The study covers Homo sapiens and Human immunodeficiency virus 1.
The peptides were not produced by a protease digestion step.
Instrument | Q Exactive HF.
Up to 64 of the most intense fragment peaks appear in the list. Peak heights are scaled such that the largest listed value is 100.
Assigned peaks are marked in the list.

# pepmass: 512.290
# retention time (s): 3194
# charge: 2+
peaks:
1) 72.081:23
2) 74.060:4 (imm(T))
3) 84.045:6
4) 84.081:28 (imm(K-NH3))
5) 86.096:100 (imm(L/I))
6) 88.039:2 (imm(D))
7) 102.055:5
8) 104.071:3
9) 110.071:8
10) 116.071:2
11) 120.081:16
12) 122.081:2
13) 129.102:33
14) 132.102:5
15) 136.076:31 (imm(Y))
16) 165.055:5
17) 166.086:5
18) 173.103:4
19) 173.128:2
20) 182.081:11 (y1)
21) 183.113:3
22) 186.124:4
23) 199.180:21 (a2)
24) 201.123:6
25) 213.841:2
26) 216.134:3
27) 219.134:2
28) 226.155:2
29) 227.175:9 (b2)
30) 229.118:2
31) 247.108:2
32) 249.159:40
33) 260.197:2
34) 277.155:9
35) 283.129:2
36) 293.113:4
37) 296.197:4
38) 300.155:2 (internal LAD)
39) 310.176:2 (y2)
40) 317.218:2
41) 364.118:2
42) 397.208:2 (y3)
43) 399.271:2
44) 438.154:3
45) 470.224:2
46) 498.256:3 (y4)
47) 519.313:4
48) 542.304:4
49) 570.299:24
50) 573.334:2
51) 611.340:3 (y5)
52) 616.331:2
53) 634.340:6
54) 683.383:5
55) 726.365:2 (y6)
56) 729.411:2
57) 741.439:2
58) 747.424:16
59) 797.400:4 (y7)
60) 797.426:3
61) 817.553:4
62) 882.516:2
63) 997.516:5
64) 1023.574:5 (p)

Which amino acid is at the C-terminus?
Y, tyrosine.

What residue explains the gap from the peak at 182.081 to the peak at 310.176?
The gap is 128.095, which matches lysine (K), residue mass 128.095.

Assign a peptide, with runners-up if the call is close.
LLADITSKY
ID confidence: 99%

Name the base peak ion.
Assignment for m/z 86.096: imm(L/I), i.e. the immonium ion of leucine or isoleucine.

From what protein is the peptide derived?
Zinc finger protein 131 (ZNF131, P52739, Homo sapiens), residues 213 to 221.